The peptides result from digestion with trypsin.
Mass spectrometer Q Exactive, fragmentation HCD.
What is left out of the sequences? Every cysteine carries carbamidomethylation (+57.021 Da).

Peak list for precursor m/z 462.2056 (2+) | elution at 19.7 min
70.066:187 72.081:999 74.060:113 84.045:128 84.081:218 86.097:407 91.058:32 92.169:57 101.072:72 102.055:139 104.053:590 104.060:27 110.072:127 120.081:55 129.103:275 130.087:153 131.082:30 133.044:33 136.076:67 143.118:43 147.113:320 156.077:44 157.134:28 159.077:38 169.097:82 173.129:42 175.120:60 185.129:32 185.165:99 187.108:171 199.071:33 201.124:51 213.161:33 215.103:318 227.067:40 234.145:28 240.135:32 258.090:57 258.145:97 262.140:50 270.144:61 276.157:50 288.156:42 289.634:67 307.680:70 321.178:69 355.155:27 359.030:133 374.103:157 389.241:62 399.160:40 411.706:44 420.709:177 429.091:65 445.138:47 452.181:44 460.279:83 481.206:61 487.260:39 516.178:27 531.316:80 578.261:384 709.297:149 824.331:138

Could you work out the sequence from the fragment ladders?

Taking the precursor at m/z 462.2056 with its charge of 2+, we get a neutral mass of 922.397 Da.

y series, read from the C-terminus, beginning at water plus a proton (19.018):
y1 147.113: +128.095 = K
y2 234.145: +87.032 = S
y3 321.178: +87.033 = S
y4 481.206: +160.028 = C(+57.02)
y5 578.261: +97.055 = P
y6 709.297: +131.036 = M
y7 824.331: +115.034 = D
From: last y ion; to: whole peptide (MH+); difference: 99.07 = V

The peptide that matches is VDMPCSSK, with a calculated mass of 922.389 Da.

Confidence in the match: almost certain, 99%
Marked peaks:
147.113 → y(1)
234.145 → y(2)
321.178 → y(3)
481.206 → y(4)
578.261 → y(5)
289.634 → y(5)(2+)
709.297 → y(6)
355.155 → y(6)(2+)
824.331 → y(7)
215.103 → b(2)
129.103 → y(1)-H2O
130.087 → y(1)-NH3
187.108 → a(2)
258.090 → internal-PC
70.066 → imm(P)
72.081 → imm(V)
84.081 → imm(K-NH3)
104.053 → imm(M)
133.044 → imm(C(cam))